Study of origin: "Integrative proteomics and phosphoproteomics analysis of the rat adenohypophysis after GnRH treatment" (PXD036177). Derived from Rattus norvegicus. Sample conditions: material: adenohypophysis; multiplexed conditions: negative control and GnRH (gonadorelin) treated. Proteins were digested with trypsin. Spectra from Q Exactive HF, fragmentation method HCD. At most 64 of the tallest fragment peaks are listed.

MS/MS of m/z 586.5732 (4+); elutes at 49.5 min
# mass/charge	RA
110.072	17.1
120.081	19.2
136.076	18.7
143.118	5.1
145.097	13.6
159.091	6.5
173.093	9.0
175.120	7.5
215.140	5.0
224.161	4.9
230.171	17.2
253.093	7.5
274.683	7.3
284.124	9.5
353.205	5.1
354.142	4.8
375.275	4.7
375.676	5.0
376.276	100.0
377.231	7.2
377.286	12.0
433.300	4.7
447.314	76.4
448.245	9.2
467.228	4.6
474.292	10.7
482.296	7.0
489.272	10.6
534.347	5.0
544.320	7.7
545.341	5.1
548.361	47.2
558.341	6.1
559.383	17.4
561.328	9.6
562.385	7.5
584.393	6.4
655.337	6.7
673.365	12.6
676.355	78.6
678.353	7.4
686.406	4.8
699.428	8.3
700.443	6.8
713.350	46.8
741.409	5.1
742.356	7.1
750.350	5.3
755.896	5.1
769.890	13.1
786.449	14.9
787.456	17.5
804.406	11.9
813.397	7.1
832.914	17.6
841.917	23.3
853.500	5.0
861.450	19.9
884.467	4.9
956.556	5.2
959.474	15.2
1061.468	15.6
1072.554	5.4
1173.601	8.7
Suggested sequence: (tmt)-MSLDPADLTHDISGLTAK(tmt)
ID confidence: high
Mods: a TMT 6/10/11-plex tag on the N-terminus and a TMT 6/10/11-plex tag on K18
Precursor mass error: +3.4 ppm
Intensity explained: 63%
Cleavages seen: 12 of 17
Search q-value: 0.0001
Species: Rattus norvegicus
Stretches of unproven order: M1-S2, P5-D7, H10-D11, S13-G14
Fragment matches: {"imm. H": 110.072, "internal TA-CO": 145.097, "internal TA": 173.093, "internal LT": 215.140, "y2 2+": 224.161, "tag ion": 230.171, "internal HD": 253.093, "y3 2+": 274.683, "internal DPA": 284.124, "internal THD": 354.142, "y1": 376.276, "y2": 447.314, "b2": 448.245, "internal DLTH": 467.228, "y3": 548.361, "b3": 561.328, "b4": 676.355, "b11 2+": 713.350, "y12-H2O 2+": 741.409, "b12 2+": 769.890, "b13-H2O 2+": 804.406, "b14-H2O 2+": 832.914, "b14 2+": 841.917, "b7": 959.474, "b8": 1072.554, "b9": 1173.601}
Likely also present: (tmt)-VC(cam)PFAGILENGVVR (3+), giving y1 175.120, b2 489.272, y5 544.320, y6 673.365, y7 786.449, b6 861.450, y9 956.556